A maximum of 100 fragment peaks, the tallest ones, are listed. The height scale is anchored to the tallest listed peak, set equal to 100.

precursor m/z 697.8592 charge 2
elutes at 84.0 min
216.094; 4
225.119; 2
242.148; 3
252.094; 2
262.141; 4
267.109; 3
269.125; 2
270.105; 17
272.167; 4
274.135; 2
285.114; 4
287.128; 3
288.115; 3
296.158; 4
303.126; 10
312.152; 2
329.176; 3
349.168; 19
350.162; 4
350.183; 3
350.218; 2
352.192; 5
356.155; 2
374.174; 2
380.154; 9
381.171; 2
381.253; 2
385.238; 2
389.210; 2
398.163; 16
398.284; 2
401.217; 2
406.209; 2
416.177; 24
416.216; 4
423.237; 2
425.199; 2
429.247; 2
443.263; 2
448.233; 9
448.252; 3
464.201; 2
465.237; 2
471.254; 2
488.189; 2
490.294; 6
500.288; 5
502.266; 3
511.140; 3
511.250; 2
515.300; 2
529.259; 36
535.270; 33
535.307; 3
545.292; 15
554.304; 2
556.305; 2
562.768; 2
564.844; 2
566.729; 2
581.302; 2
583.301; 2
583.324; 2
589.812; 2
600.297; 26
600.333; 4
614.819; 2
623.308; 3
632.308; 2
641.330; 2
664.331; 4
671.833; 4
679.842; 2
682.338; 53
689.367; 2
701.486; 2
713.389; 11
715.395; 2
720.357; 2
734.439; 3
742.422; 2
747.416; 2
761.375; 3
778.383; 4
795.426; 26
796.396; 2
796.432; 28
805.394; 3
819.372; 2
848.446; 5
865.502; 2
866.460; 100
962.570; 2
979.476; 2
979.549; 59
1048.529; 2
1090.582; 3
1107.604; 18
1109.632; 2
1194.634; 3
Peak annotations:
262.141	y2
349.168	y3
448.233	y4
535.270	y5
682.338	y6
795.426	y7
866.460	y8
979.549	y9
1107.604	y10
554.304	y10^2+
1194.634	y11
641.330	y12^2+
288.115	b3
416.177	b4
529.259	b5
600.297	b6
713.389	b7
664.331	y6-H2O
778.383	y7-NH3
389.210	y7-H2O^2+
848.446	y8-H2O
1090.582	y10-NH3
545.292	y10-H2O^2+
270.105	b3-H2O
398.163	b4-H2O
511.250	b5-H2O
242.148	internal-QL
416.216	internal-SSQL
Ranked matches:
- (ac)-ASSQLALFSVSDK: 0.99
Chemical formula: C61H99N15O22 | Monoisotopic mass: 1393.7089 Da | Precursor mass error: -3.6 ppm | Intensity explained: 70% | Bonds covered: 11 of 12 | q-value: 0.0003 | From protein: Bifunctional purine biosynthesis protein ATIC (Atic, O35567) | Precursor neutral mass: 1393.704 Da | Order taken from the database: D12-K13

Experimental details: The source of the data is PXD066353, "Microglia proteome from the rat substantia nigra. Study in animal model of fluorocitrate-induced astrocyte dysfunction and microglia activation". Sample origin: Rattus norvegicus. The study asks how astrocyte degeneration versus dopaminergic neuron degeneration differently changes the microglial proteome in the rat substantia nigra. Rats received sham or 6-OHDA lesions of the medial forebrain bundle combined with sham or 7-day fluorocitrate infusion into the substantia nigra (four groups). Microglia were FACS-sorted from the substantia nigra for proteomics. Sample details: material: microglia sorted from substantia nigra; extract: tryptic peptides (SP3). Digestion: trypsin. The experiment used timsTOF Pro 2 as its mass spectrometer.